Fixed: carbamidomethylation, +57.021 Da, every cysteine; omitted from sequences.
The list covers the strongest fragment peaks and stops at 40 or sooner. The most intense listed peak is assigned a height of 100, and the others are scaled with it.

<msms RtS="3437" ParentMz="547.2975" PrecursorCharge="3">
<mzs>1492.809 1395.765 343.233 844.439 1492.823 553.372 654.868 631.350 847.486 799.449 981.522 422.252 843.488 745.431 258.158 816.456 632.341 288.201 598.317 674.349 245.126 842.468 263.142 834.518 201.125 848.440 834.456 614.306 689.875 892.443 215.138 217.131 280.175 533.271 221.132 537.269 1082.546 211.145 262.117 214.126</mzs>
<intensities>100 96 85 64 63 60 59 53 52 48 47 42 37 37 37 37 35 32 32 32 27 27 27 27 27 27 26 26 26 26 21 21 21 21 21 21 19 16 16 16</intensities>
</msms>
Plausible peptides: {"FPSLLTHNENLNIK": "99%"}
PTMs: none
Molecular formula: C74H118N20O22
Monoisotopic mass: 1638.8730 Da
Precursor error: -1.4 ppm
Intensity explained: 34%
Bond coverage: 7 of 13
Neutral mass: 1638.871 Da
Stretches of unproven order: N8-K14
Explained peaks: 217.131 -> a2 | 245.126 -> b2 | 533.271 -> y9-NH3²⁺ | 598.317 -> y10²⁺ | 654.868 -> y11²⁺ | 689.875 -> y12-NH3²⁺ | 844.439 -> y7 | 981.522 -> y8 | 1082.546 -> y9 | 1395.765 -> y12 | 1492.809 -> y13

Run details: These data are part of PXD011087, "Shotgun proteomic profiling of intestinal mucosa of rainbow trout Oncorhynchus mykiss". Species sampled: Oncorhynchus mykiss. Sample details: material: posterior intestinal mucosa; treatment: mock exposure (sterile tryptic soya broth); time: 3 days post exposure; extract: FASP tryptic digest. The protein sample was treated with trypsin for digestion. The spectra were recorded on TripleTOF 5600.